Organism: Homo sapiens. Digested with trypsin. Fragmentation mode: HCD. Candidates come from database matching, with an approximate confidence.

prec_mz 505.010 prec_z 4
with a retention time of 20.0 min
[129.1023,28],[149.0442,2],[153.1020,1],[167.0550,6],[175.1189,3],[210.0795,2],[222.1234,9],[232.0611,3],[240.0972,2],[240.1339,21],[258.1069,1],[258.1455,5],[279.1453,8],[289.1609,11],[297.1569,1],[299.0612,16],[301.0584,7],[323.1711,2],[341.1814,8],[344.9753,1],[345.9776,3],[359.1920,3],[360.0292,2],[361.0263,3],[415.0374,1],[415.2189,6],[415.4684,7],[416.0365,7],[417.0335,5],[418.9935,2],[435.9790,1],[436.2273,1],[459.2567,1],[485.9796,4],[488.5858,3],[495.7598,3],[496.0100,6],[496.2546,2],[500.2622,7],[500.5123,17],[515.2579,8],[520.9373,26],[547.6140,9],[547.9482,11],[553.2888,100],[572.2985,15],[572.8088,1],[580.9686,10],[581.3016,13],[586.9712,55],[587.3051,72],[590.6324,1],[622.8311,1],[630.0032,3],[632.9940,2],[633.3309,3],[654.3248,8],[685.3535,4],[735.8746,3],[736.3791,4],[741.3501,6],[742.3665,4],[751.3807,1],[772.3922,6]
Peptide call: EKTPPRPQGQRPEPENR with an M+1 precursor (weak); or EKTPPRPQGQ[Deamidated]RPEPENR (very weak); or EKTPPRPQ[Deamidated]GQRPEPENR (very weak)
Protein: E3 ubiquitin-protein ligase RNF185 (RNF185, Q96GF1)
Precursor neutral mass: 2016.011 Da (M+1 peak)
What each peak is (top candidate):
175.1189: y_1
240.1339: b_2-H2O
258.1455: b_2
289.1609: y_2
341.1814: b_3-H2O
359.1920: b_3
415.2189: y_14 4+
415.4684: y_14 4+ iso1
488.5858: y_12 3+
500.2622: p-H2O 4+
500.5123: p-NH3 4+
515.2579: y_4
520.9373: y_13 3+
586.9712: y_15 3+
587.3051: y_15 3+ iso1
654.3248: y_11 2+
741.3501: y_6
772.3922: y_13-NH3 2+